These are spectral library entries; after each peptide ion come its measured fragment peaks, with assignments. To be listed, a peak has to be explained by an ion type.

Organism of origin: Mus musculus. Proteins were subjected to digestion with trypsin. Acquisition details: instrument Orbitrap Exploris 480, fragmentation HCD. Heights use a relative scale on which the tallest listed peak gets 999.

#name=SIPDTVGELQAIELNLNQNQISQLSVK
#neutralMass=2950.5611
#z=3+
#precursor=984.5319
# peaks
129.1024; 137 [y1-H2O] | 130.0862; 180 [y1-NH3] | 147.1131; 483 [y1] | 173.1286; 936 [a2] | 201.1237; 306 [b2] |
213.0871; 177 [internal PD] | 228.1345; 213 [internal LN] | 246.1811; 185 [y2] | 314.1338; 231 [internal PDT] | 333.2137; 757 [y3] |
413.2014; 168 [b4] | 446.2978; 361 [y4] | 574.3500; 184 [y5] | 599.2655; 372 [internal PDTVGE] | 661.3890; 999 [y6] |
774.4791; 476 [y7] | 894.4561; 147 [b9-H2O] | 902.5317; 293 [y8] | 912.4650; 434 [b9] | 1016.5741; 644 [y9] |
1040.5177; 143 [b10] | 1093.5463; 183 [b11-H2O] | 1111.5621; 175 [b11] | 1127.6027; 182 [y10-NH3] | 1144.6313; 359 [y10] |
1206.6272; 136 [b12-H2O] | 1241.6421; 293 [y11-NH3] | 1258.6730; 877 [y11] | 1353.6935; 158 [b13] | 1371.7581; 264 [y12] |
1485.8046; 338 [y13] | 1598.8823; 165 [y14] | 1727.9380; 185 [y15]
//
Confidence in the match: 0.99

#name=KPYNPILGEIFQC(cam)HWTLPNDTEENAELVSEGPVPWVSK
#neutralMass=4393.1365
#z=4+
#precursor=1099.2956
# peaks
129.1021; 72 [y1-H2O] | 147.1127; 107 [y1] | 226.1554; 60 [b2] | 234.1449; 343 [y2] | 256.1448; 60 [internal PW-CO] |
284.1393; 101 [internal PW] | 315.1305; 76 [internal ENA] | 333.2131; 239 [y3] | 383.2085; 103 [internal VPW] | 616.3460; 999 [y5] |
686.2612; 81 [internal PNDTEE] | 812.4678; 357 [y7] | 826.4840; 55 [b7] | 869.4883; 610 [y8] | 942.4755; 85 [b15^2] |
990.1396; 384 [b25^3] | 992.9943; 170 [b16^2] | 998.5305; 165 [y9] | 1040.5366; 226 [b17-H2O^2] | 1041.0271; 314 [b17-NH3^2] |
1049.5380; 786 [b17^2] | 1085.5651; 590 [y10] | 1091.5118; 58 [y20-H2O^2] | 1155.0796; 59 [b19^2] | 1155.5848; 94 [b19^2 iso1] |
1184.6296; 278 [y11] | 1212.5886; 121 [b20^2] | 1254.1118; 59 [b21-H2O^2] | 1254.5963; 106 [b21-NH3^2] | 1297.7141; 164 [y12] |
1327.6405; 130 [b22^2] | 1392.1666; 162 [b23^2] | 1426.7455; 98 [y13] | 1449.1853; 81 [b24^2] | 1484.6974; 87 [b25^2] |
1540.7172; 52 [b26-NH3^2] | 1549.2216; 148 [b26^2] | 1605.7567; 85 [b27^2] | 1606.2672; 197 [b27^2 iso1] | 1655.2877; 67 [b28^2]
//
Confidence in the match: 0.99

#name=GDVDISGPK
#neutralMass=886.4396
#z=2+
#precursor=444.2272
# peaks
129.1023; 235 [y1-H2O] | 130.0866; 114 [y1-NH3] | 145.0608; 88 [a2] | 147.1129; 226 [y1] | 173.0561; 153 [b2] |
244.1663; 74 [y2] | 258.1434; 87 [internal ISG] | 301.1879; 97 [y3] | 388.2195; 178 [y4] | 501.3037; 200 [y5] |
598.3169; 46 [y6-H2O] | 616.3336; 999 [y6] | 715.3994; 339 [y7]
//
Confidence in the match: 0.99

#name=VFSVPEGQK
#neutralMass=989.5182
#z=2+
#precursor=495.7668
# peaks
120.0808; 682 [imm F] | 129.1022; 162 [y1-H2O] | 130.0862; 68 [y1-NH3] | 147.1130; 169 [y1] | 159.0766; 64 [internal EG-CO] |
187.0711; 71 [internal EG] | 197.1283; 28 [internal VP] | 219.1494; 669 [a2] | 235.1068; 32 [internal FS] | 247.1442; 260 [b2] |
275.1721; 33 [y2] | 279.6477; 54 [y5^2] | 316.1663; 176 [b3-H2O] | 332.1934; 136 [y3] | 334.1765; 104 [b3] |
412.1842; 82 [internal PEGQ] | 415.2307; 32 [b4-H2O] | 540.2812; 55 [y5-H2O] | 541.2642; 38 [y5-NH3] | 558.2888; 999 [y5] |
657.3560; 104 [y6] | 744.3883; 824 [y7] | 873.4558; 43 [y8-H2O] | 891.4586; 220 [y8]
//
Confidence in the match: 0.99

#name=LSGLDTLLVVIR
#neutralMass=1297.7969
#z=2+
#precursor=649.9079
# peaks
143.1179; 242 [internal GL-CO] | 171.1127; 102 [internal GL] | 173.1288; 298 [a2] | 175.1192; 216 [y1] | 183.1132; 86 [b2-H2O] |
201.1237; 408 [b2] | 229.1183; 169 [internal LD] | 240.1342; 367 [b3-H2O] | 258.1443; 339 [b3] | 286.1402; 123 [internal GLD] |
288.2031; 90 [y2] | 373.1724; 107 [internal SGLD] | 387.2715; 176 [y3] | 486.3409; 272 [y4] | 569.2942; 103 [b6-H2O] |
599.4247; 535 [y5] | 712.5102; 326 [y6] | 813.5583; 454 [y7] | 928.5839; 999 [y8] | 1098.6906; 519 [y10] |
1185.7211; 346 [y11]
//
Confidence in the match: 0.99